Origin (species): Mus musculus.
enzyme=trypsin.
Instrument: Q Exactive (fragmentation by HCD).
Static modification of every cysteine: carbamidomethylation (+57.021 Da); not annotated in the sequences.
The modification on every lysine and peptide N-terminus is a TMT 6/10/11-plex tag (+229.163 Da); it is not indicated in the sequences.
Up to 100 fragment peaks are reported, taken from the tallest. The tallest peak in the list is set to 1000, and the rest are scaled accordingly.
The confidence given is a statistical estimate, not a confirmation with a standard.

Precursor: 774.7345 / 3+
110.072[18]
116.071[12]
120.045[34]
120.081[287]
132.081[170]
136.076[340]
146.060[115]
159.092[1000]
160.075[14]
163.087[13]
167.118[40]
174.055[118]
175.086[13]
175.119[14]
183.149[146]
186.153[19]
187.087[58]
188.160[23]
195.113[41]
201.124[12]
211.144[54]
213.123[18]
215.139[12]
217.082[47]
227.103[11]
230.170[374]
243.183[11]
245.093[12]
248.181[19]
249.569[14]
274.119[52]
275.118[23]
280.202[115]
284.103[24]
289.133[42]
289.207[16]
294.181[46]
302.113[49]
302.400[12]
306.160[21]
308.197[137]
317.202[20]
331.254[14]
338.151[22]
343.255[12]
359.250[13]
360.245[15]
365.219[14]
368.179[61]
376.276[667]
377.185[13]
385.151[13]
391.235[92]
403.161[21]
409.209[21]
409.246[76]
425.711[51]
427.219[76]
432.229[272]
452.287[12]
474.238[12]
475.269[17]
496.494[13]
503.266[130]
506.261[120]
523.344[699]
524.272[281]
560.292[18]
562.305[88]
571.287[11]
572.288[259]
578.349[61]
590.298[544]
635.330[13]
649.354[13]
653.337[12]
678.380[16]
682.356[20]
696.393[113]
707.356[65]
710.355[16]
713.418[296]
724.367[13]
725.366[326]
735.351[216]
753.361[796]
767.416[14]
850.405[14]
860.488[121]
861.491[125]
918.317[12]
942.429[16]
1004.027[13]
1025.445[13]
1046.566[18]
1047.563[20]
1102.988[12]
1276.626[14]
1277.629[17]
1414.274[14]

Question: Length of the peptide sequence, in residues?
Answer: Length: 15 residues.

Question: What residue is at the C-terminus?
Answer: K = lysine.

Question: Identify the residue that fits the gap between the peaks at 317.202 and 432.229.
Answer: Taking the difference yields 115.027, in agreement with aspartate (D), residue mass 115.027.

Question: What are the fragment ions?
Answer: 120.08 [imm F] | 136.08 [imm Y] | 159.09 [imm W] | 167.12 [int(PP-CO)] | 183.15 [int(PI-CO)] | 195.11 [int(PP)] | 211.14 [int(PI)] | 215.14 [int(IT)] | 217.08 [int(TD)] | 230.17 [tag ion] | 274.12 [int(DW-CO)] | 289.21 [a1] | 302.11 [int(DW)] | 308.20 [int(PPI)] | 317.20 [b1] | 338.15 [int(FW[Trp->Kynurenin])] | 359.25 [y1-NH3] | 376.28 [y1] | 385.15 [int(TDW-H2O)] | 403.16 [int(TDW)] | 409.25 [int(PPIT)] | 427.22 [int(PITD)] | 432.23 [b2] | 475.27 [a3] | 503.27 [b3] | 523.34 [y2] | 524.27 [int(PPITD)] | 562.31 [a4] | 572.29 [b4-H2O] | 590.30 [b4] | 696.39 [y3-NH3] | 710.36 [int(PPITDW)] | 713.42 [y3] | 725.37 [a5] | 735.35 [b5-H2O] | 753.36 [b5] | 860.49 [y4] | 861.49 [y4 isotope] | 1046.57 [y5] | 1047.56 [y5 isotope] | 1276.63 [b10] | 1277.63 [b10 isotope]

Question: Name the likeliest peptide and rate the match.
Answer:
* SDASYPPITDWFW[Trp->Kynurenin]FK (90%)

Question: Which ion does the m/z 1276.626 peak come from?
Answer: Ion: b10. m/z: 1276.626. Corresponds to the first 10 residues (SDASYPPITD), charge 1+.

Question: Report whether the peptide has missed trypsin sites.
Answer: None.

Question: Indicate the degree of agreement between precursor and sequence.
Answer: Theoretical m/z = 774.7331, thus error = +1.8 ppm.